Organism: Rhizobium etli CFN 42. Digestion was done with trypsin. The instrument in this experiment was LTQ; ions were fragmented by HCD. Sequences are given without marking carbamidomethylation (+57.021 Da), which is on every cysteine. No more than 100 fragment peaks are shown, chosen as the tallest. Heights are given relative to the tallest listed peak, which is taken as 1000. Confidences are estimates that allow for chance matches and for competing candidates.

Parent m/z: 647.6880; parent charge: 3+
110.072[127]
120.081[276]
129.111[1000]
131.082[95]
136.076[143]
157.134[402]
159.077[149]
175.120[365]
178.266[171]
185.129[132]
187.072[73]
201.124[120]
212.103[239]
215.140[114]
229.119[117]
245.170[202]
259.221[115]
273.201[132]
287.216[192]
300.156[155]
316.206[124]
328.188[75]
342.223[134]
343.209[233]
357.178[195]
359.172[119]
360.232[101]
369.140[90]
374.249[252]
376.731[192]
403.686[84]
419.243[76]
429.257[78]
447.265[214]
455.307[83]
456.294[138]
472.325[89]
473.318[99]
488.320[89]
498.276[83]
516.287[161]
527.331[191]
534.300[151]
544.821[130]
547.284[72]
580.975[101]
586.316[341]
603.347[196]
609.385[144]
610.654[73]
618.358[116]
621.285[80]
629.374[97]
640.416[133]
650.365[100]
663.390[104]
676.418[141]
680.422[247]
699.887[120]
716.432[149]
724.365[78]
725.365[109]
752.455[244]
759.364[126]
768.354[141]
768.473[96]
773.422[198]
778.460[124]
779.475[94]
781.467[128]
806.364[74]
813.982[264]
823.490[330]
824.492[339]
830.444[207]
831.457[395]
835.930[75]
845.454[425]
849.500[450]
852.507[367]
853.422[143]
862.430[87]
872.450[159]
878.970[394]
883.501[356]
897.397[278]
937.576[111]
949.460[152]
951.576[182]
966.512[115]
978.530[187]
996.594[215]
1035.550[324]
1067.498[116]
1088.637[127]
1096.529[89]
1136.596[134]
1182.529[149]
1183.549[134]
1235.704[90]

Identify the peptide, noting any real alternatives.
ALPNFYFHVATAHAILR
Estimated confidence: confident, 99%
Other possibilities: none close

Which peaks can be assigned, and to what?
157.134 = a2, 878.970 = y15^2, 852.507 = y8, 175.120 = y1, 586.316 = y15^3, 120.081 = imm. F, 680.422 = y6, 830.444 = y14^2, 773.422 = y13^2, 951.576 = y9, 609.385 = y5, 136.076 = imm. Y, 853.422 = b7, 185.129 = b2, 544.821 = y10^2, 781.467 = y7, 110.072 = imm. H, 1088.637 = y10, 699.887 = y12^2, 359.172 = int PNF, 618.358 = y11^2, 663.390 = y6-17, 1235.704 = y11, 472.325 = y4, 806.364 = int PNFYFH